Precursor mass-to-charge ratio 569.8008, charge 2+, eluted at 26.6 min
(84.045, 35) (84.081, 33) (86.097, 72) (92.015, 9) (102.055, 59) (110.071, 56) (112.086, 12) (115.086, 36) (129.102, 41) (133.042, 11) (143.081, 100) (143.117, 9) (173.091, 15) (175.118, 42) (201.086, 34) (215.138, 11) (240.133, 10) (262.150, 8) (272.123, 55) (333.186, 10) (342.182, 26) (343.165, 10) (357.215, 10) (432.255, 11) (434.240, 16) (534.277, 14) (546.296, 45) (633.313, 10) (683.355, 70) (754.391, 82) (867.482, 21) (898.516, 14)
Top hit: AAEIAHNVSAR
Est. probability: 99%
Mods: none
Elemental formula: C47H79N17O16
Calculated monoisotopic mass: 1137.5891 Da
Matched intensity: 82%
Cleavages seen: 9 of 10
Source protein: Ribosomal protein L32 (PANT1444_LOCUS13770, A0A7S0EVQ0)
Protein positions: 94-104
Species: Phaeocystis antarctica
Ions assigned: 175.118 = y1 +R | 333.186 = y3 +SA | 432.255 = y4 +V | 546.296 = y5 +N | 683.355 = y6 +H | 342.182 = y6++ | 754.391 = y7 +A | 867.482 = y8 +I | 434.240 = y8++ | 534.277 = y10++ +AE | 143.081 = b2 +AA | 272.123 = b3 +E | 115.086 = a2 | 173.091 = AE-CO internal | 201.086 = AE internal | 84.045 = immonium E-H2O | 86.097 = immonium L/I | 102.055 = immonium E | 110.071 = immonium H | 112.086 = immonium R-NH3

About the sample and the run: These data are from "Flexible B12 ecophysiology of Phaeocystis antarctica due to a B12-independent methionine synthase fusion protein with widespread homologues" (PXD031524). Biological source: Phaeocystis antarctica. Digestion protease: trypsin. Spectrometer: Q Exactive.